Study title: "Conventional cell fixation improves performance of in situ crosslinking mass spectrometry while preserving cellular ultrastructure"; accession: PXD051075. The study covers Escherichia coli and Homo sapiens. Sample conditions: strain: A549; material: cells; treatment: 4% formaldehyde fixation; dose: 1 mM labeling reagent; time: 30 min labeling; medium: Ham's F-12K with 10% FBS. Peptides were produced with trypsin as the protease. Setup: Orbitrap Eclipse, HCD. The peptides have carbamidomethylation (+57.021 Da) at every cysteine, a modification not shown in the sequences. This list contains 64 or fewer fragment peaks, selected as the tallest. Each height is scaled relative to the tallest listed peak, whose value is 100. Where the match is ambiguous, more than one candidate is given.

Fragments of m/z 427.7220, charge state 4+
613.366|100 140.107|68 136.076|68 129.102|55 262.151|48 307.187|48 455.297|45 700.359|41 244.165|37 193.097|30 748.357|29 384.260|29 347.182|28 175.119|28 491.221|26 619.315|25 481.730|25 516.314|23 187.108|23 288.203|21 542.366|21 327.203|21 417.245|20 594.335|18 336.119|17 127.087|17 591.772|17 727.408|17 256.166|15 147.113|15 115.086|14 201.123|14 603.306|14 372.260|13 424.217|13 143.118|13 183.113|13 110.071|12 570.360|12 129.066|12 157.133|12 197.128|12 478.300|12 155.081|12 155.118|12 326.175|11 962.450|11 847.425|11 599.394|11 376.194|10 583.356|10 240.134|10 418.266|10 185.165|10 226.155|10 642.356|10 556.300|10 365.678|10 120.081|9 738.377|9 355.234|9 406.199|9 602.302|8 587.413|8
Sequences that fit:
1. KALAAAGYDVEKN[+0.9840]NSR | moderate
2. KALAAAGYDVEKNN[+0.9840]SR | very weak
The site of the modification is ambiguous.
Precursor neutral mass: 1706.859 Da
Ion assignments (first sequence):
m/z 136.076: imm Y
m/z 175.119: y(1)
m/z 183.113: b(2)-NH3
m/z 256.166: internal-ALA
m/z 262.151: y(2)
m/z 327.203: internal-ALAA
m/z 336.119: internal-GYD
m/z 365.678: y(6)-H2O(2+)
m/z 376.194: y(3)
m/z 384.260: b(4)
m/z 424.217: y(7)(2+)
m/z 455.297: b(5)
m/z 481.730: y(8)(2+)
m/z 491.221: y(4)
m/z 583.356: b(7)
m/z 591.772: y(10)(2+)
m/z 619.315: y(5)
m/z 748.357: y(6)
m/z 847.425: y(7)
m/z 962.450: y(8)